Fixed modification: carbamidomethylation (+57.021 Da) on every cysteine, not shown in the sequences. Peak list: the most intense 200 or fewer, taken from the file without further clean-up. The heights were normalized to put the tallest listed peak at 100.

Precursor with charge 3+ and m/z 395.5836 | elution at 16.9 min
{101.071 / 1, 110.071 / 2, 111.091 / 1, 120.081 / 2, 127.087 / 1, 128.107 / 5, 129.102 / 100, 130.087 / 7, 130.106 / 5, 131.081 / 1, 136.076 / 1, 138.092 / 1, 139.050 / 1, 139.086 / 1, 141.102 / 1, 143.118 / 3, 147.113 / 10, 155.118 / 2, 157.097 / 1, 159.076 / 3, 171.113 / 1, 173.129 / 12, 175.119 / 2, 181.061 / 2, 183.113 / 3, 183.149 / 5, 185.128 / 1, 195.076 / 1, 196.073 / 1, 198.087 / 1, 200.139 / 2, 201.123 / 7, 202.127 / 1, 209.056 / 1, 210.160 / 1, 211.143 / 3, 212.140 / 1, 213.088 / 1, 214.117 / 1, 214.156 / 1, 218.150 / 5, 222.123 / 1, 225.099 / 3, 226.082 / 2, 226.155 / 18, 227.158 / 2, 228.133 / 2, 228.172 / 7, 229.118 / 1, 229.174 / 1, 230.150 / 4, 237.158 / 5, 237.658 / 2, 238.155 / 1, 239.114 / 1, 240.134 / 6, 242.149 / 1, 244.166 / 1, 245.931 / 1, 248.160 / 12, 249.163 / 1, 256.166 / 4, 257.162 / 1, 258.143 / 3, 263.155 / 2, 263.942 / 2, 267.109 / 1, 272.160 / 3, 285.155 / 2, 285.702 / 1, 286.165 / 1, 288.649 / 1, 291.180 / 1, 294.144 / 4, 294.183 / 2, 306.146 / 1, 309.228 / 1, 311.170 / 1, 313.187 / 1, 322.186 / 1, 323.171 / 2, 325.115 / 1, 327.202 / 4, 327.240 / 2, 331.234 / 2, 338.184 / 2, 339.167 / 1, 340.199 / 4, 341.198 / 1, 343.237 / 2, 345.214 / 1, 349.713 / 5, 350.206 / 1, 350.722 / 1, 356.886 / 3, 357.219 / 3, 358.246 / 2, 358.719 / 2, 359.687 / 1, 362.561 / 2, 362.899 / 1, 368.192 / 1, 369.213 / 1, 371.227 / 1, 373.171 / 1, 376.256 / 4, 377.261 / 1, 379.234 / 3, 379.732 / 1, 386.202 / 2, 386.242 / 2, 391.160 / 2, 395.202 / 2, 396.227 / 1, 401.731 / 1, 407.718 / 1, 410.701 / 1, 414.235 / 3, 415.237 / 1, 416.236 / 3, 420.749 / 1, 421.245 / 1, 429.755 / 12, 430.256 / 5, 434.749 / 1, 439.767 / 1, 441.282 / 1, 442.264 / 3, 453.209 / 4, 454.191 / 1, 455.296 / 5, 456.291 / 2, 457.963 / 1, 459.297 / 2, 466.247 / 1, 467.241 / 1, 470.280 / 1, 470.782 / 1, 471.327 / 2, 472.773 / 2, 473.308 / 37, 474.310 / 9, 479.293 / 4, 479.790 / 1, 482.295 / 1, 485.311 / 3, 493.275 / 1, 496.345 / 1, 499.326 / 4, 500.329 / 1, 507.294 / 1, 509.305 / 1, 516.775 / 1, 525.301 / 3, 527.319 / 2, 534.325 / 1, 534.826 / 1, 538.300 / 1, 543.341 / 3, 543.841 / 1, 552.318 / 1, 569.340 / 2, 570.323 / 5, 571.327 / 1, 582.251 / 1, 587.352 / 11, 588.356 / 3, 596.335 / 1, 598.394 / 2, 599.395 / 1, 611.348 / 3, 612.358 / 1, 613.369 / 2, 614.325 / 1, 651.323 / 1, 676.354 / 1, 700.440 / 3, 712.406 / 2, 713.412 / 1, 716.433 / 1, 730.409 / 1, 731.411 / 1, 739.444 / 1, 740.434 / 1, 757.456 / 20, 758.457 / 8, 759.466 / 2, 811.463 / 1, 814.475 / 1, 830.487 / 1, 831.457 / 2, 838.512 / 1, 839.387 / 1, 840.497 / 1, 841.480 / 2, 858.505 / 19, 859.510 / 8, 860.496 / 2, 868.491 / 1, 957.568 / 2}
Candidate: VKVTGLNPKTK
Confidence in the match: 0.99
Runners-up: nothing close
Calculated monoisotopic mass: 1183.7289 Da
Precursor mass error: +0.1 ppm
Cleavages seen: 10 of 10
Measured neutral mass: 1183.729 Da
Order not fixed by the main ion series: none
Fragment matches: y1-H2O at 129.10, y1-NH3 at 130.09, y1-H2O M+1 at 130.11, y1 at 147.11, b3-H2O++ at 155.12, b2-H2O at 210.16, b2-NH3 at 211.14, b2 at 228.17, b2 M+1 at 229.17, y2-H2O at 230.15, y4++ at 237.16, y4++ M+1 at 237.66, internal VTG-H2O at 240.13, y2 at 248.16, y2 M+1 at 249.16, internal VTG at 258.14, internal TGL at 272.16, internal GLN at 285.16, y5++ at 294.18, b3-H2O at 309.23, internal PKT at 327.20, b3 at 327.24, internal NPK at 340.20, y6++ at 350.72, y3-H2O at 358.25, y10+++ at 362.56, y10+++ M+1 at 362.90, internal VTGL at 371.23, y3 at 376.26, y3 M+1 at 377.26, y7++ at 379.23, y7++ M+1 at 379.73, internal TGLN at 386.20, internal KVTG at 386.24, y8-H2O++ at 420.75, y8++ at 429.76, y8++ M+1 at 430.26, y4-H2O at 455.30, y9-H2O++ at 470.28, y9-H2O++ M+1 at 470.78, y4 at 473.31, y4 M+1 at 474.31, y9++ at 479.29, y9++ M+1 at 479.79, b5 at 485.31, y10-NH3++ at 534.83, y10++ at 543.34, y10++ M+1 at 543.84, y5-H2O at 569.34, y5-NH3 at 570.32, y5-NH3 M+1 at 571.33, y5 at 587.35, y5 M+1 at 588.36, b6 at 598.39, b6 M+1 at 599.40, y6 at 700.44, y7-H2O at 739.44, y7-NH3 at 740.43, y7 at 757.46, y7 M+1 at 758.46, y7 M+2 at 759.47, y8-H2O at 840.50, y8-NH3 at 841.48, y8 at 858.51, y8 M+1 at 859.51, y9 at 957.57

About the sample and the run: Conditions of this sample: run type: standard. How were the ions fragmented? By HCD. Origin: chemical peptide synthesis.